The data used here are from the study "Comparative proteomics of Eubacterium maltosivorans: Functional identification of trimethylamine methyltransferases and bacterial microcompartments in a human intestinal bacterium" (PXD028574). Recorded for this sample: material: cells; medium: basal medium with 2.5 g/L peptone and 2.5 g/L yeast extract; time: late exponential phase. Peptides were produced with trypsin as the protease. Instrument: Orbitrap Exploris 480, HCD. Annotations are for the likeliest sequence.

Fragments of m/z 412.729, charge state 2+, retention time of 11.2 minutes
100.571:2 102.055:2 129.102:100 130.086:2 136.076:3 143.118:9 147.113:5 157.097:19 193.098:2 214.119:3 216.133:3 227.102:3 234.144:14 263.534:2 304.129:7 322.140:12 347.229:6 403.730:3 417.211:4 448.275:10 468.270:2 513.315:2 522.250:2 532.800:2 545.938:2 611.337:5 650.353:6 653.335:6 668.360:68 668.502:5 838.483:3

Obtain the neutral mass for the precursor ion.
It is 823.443 Da, since (m/z − 1.00728) × 2 gives that value.

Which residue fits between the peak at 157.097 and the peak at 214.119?
gap=57.022; residue=glycine (G); residue mass=57.021

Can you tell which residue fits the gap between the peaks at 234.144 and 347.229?
Difference 113.085, in line with leucine or isoleucine (L/I) (residue mass 113.084).

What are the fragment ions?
{"a2": 129.102, "y1-NH3": 130.086, "imm Y": 136.076, "y1": 147.113, "b2": 157.097, "b3": 214.119, "y2-H2O": 216.133, "y2": 234.144, "GYT-H2O internal": 304.129, "GYT internal": 322.140, "y3": 347.229, "y4": 448.275, "y5": 611.337, "y6-H2O": 650.353, "y6": 668.360}

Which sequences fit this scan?
GVGYTLSK [0.99]